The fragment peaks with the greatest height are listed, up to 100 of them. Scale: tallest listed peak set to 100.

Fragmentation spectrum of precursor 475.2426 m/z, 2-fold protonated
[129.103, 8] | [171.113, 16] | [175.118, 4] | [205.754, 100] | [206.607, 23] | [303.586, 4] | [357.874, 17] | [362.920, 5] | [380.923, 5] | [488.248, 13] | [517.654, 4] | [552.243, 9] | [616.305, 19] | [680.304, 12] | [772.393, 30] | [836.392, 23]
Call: IGVQEM[Oxidation]TR
Confidence: secure
Alternatives: none
Elemental formula: C38H68N12O14S
Error: +0.8 ppm
Intensity explained: 43%
Backbone bonds with an ion: 5 of 7
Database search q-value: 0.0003
From protein: Serine hydroxymethyltransferase (glyA, Q8U039)
Organism: Pyrococcus furiosus
Ion assignments: y1 at 175.12; y4 at 552.24; y5 at 680.30; y7 at 836.39; b2 at 171.11; y4-CH4SO at 488.25; y5-CH4SO at 616.31; y7-CH4SO at 772.39

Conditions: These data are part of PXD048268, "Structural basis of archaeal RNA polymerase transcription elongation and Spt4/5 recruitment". This one is from Pyrococcus furiosus. Experimental condition: strain: HisOnly; material: His-tag affinity eluate from cell lysate; genotype: plasmid expressing 6xHis-tag only; treatment: pulldown bait: His-tag only (control); time: 12 hours growth; medium: half-strength SME with yeast extract, peptone, pyruvate; setting: 95 °C, anaerobic. Enzyme used for proteolysis: trypsin. Data acquired on Q Exactive HF.